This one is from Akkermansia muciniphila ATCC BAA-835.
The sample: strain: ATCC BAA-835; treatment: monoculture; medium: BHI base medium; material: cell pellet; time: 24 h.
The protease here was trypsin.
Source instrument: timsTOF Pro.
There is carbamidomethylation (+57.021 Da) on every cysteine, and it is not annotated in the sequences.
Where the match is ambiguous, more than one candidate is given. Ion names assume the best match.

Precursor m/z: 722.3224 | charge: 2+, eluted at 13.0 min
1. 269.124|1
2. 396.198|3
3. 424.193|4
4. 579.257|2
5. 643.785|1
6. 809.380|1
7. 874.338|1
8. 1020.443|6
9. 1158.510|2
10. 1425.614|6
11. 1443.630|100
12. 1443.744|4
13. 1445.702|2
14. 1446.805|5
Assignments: y8 (1020.443); y9++ (579.257); b4 (424.193); b3-H2O (269.124); a4 (396.198); prec (1443.630)
Candidates, best first:
1. ASQHPDICEQMK - 60%
Neutral mass: 1442.630 Da